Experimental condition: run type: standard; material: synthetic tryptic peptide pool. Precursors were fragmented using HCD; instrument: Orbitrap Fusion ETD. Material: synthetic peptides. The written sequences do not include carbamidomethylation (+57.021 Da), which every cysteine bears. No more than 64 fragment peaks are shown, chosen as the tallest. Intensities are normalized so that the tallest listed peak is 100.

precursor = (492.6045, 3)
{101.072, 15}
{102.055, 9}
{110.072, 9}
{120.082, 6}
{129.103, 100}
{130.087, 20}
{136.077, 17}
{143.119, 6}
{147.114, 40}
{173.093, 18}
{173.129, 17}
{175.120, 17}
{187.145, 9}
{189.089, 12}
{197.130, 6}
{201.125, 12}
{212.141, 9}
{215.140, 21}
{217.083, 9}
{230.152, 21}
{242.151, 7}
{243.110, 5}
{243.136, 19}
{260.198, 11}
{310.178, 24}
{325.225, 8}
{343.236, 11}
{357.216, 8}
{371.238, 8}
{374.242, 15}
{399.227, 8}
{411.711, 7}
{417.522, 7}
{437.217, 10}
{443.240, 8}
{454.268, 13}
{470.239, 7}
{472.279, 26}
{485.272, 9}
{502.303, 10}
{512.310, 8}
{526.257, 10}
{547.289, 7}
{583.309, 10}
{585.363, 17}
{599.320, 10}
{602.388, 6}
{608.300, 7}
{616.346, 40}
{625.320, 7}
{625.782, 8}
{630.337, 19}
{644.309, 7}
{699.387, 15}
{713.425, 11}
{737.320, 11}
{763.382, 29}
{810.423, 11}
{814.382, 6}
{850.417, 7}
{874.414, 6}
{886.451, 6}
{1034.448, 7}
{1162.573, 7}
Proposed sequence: TKLELQM(+15.99)NQNIK
How sure: secure, 99%
Modified residues: oxidation on M7
Explained intensity: 53%
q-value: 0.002
Precursor neutral mass: 1474.792 Da
Specificity: one end was not made by the enzyme
Order not shown by the fragments: T1-K2
Annotated peaks: 101.072 Imm-Q | 102.055 Imm-E | 129.103 y1-H2O | 130.087 y1-NH3 | 147.114 y1 | 212.141 b2-H2O | 230.152 b2 | 260.198 y2 | 325.225 b3-H2O | 343.236 b3 | 357.216 b6(2+) | 374.242 y3 | 454.268 b4-H2O | 470.239 int. NQNI | 472.279 b4 | 485.272 y4-NH3 | 502.303 y4 | 585.363 b5 | 599.320 y5-NH3 | 616.346 y5 | 699.387 y6-CH4SO | 713.425 b6 | 763.382 y6 | 874.414 y7-NH3